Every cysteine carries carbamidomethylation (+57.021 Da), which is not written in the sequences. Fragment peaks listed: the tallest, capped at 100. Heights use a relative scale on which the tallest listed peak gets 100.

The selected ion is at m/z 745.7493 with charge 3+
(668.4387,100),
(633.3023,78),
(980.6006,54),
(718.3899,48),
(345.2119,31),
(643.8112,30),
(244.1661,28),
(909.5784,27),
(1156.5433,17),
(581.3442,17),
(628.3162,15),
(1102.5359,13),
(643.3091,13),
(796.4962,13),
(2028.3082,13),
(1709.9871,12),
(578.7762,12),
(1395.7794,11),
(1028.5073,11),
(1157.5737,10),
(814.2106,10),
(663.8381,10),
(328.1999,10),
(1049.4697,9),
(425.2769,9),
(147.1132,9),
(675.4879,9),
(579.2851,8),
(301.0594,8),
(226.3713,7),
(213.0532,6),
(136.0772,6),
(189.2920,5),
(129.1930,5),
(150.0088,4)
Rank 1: KAQPGVSETEEVALQPLLTPK [high]
Molecular formula: C99H167N25O33
Theoretical neutral mass: 2234.2158 Da
Mass error: +4.6 ppm
Cleavages seen: 10 of 20
Neutral mass: 2234.226 Da
Matched peaks:
m/z 147.1132: y1
m/z 244.1661: y2
m/z 328.1999: b3
m/z 345.2119: y3
m/z 425.2769: internal PLLT
m/z 578.7762: b11++
m/z 581.3442: b6
m/z 628.3162: b12++
m/z 663.8381: b13++
m/z 668.4387: y6
m/z 796.4962: y7
m/z 909.5784: y8
m/z 980.6006: y9
m/z 1156.5433: b11

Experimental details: Organism: Homo sapiens. Fragmentation: HCD.